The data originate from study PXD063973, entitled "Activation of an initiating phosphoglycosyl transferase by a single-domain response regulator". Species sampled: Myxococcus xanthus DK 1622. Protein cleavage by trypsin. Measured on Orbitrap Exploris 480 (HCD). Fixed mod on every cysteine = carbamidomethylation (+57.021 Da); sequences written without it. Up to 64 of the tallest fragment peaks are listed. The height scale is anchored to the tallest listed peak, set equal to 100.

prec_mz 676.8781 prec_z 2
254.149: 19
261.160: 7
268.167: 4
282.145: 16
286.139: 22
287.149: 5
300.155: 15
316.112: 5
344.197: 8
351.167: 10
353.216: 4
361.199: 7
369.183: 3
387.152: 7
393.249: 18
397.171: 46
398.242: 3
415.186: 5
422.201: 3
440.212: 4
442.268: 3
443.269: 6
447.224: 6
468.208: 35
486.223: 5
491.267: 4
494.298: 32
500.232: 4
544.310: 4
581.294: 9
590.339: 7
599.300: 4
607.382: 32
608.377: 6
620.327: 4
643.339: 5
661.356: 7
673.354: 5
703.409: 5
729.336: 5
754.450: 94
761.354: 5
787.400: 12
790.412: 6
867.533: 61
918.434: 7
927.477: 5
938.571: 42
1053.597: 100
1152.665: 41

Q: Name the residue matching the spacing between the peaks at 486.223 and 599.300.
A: The distance between the peaks is 113.077, which fits the residue mass of leucine or isoleucine (L/I), 113.084.

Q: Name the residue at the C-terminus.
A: K (lysine).

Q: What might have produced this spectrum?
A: EAVDALFLTFVK
ID confidence: 99%

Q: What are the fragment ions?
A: 261.16: internal LF, 282.15: b3-H2O, 286.14: internal AVD, 300.16: b3, 393.25: y3, 397.17: b4-H2O, 415.19: b4, 447.22: internal DALF, 468.21: b5-H2O, 486.22: b5, 494.30: y4, 581.29: b6-H2O, 599.30: b6, 607.38: y5, 754.45: y6, 867.53: y7, 938.57: y8, 1053.60: y9, 1152.67: y10

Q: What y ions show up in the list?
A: y3, y4, y5, y6, y7, y8, y9 and y10.

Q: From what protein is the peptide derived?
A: Uncharacterized protein (MXAN_1996, Q1DAU2), residues 152 to 163.

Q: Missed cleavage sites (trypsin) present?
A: Zero.

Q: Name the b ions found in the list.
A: b3, b4, b5 and b6.